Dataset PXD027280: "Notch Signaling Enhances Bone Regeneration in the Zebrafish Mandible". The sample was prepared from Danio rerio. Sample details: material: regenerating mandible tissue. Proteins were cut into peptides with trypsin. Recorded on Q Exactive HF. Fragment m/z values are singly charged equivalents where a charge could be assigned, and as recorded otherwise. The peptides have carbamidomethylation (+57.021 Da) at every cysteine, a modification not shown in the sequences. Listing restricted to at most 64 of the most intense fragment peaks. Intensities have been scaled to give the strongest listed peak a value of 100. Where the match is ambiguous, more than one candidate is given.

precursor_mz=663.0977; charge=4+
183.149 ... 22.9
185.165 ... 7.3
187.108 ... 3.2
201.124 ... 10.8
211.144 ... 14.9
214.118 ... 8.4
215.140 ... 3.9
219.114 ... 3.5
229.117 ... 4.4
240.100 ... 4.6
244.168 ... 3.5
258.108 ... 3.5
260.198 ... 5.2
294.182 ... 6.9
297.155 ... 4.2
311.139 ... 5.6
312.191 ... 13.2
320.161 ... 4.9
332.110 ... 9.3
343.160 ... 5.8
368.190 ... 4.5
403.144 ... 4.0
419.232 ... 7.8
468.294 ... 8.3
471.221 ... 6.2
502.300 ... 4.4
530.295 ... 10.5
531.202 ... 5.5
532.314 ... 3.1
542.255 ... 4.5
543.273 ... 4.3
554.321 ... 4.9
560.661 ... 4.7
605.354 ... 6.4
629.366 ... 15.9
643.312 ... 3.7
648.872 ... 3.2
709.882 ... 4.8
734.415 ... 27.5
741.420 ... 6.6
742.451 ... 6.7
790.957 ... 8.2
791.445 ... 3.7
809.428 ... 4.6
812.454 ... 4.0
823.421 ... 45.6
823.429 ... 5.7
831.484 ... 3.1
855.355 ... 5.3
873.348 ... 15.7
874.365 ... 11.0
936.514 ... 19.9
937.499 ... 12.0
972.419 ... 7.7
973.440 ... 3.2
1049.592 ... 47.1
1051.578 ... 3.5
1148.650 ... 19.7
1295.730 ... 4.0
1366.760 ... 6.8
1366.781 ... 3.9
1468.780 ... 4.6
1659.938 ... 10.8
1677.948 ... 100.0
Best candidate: GGVEQATDDVPLTAFVLISMHHALK, probability 0.99
Precursor mass error: -0.6 ppm
Bond coverage: 18 of 24
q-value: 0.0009
Protein: Complement C4-B isoform X1 (c4, F1Q4X5)
Position in protein: 1111-1135
Species: Danio rerio
Order not shown by the fragments: G1-V3, S19-M20, H22-A23, L24-K25
Interpreted peaks:
260.198	y2
468.294	y4
605.354	y5
823.421	y7
936.514	y8
1049.592	y9
1148.650	y10
1295.730	y11
1366.760	y12
734.415	y13^2+
790.957	y14^2+
1677.948	y15
214.118	b3
343.160	b4
471.221	b5
542.255	b6
643.312	b7
873.348	b9
972.419	b10
1659.938	y15-H2O
855.355	b9-H2O
183.149	int PL-CO
201.124	int IS
211.144	int PL
215.140	int LT
219.114	int AF
229.117	int VE
240.100	int EQ-H2O
258.108	int EQ
294.182	int PLT-H2O
312.191	int PLT
320.161	int TAF
332.110	int TDD
403.144	int ATDD
419.232	int TAFV
530.295	int PLTAF
629.366	int PLTAFV